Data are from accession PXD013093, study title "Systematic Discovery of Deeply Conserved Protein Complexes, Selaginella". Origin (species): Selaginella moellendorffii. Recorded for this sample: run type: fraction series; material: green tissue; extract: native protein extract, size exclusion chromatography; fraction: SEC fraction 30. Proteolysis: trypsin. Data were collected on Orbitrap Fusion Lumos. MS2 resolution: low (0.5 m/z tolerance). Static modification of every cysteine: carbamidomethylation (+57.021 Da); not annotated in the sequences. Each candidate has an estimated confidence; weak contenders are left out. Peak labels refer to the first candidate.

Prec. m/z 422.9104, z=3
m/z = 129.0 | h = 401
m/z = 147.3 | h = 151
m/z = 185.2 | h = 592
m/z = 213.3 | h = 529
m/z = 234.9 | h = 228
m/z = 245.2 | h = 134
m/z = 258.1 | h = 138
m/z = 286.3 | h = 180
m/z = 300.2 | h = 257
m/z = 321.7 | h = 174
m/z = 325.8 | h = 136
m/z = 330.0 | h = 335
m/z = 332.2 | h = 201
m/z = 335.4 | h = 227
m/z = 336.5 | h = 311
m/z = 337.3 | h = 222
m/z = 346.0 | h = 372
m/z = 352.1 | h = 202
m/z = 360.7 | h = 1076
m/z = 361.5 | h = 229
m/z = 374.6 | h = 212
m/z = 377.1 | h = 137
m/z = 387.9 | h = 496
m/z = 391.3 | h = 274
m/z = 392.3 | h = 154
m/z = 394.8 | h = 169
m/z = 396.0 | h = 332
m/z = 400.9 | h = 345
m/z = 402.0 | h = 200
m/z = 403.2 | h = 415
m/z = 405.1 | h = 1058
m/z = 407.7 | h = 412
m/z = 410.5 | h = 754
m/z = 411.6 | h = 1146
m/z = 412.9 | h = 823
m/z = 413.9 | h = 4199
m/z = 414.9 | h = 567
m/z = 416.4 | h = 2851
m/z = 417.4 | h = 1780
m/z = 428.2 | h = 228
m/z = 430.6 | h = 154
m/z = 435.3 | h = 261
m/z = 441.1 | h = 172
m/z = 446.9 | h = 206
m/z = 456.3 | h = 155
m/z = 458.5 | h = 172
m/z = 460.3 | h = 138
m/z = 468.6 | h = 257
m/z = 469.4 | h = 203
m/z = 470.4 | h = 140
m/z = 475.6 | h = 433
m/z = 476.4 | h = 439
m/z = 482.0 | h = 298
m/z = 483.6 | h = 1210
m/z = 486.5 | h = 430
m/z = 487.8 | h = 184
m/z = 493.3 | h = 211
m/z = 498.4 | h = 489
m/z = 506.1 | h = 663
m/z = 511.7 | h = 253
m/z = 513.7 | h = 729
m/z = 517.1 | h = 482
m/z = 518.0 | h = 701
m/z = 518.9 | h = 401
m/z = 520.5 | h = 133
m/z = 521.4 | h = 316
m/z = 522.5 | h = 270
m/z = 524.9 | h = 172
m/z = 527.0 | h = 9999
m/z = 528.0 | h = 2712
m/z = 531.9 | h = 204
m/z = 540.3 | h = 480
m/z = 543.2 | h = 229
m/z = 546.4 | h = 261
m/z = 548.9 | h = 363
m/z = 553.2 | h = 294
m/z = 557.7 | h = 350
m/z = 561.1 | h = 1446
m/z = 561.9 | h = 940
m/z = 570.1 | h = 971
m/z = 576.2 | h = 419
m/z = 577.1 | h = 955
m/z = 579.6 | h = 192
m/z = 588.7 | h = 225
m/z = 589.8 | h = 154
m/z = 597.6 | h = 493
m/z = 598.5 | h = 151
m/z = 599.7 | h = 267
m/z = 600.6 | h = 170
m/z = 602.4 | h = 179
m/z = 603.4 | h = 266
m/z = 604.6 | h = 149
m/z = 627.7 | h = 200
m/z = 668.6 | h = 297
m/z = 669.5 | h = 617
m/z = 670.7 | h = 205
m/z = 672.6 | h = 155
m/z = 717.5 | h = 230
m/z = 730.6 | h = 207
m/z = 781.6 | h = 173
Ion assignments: 570.1 is y11 2+; 561.1 is b11 2+ or y11-H2O 2+
Top candidate: KQASALAEHLAK
P(correct): 90%
Mods: none
Calculated mass: 1265.7092 Da
Mass error: +0.1 ppm
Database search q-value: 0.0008
Precursor neutral mass: 1265.709 Da
Residues whose order the peaks leave open: Q2-K12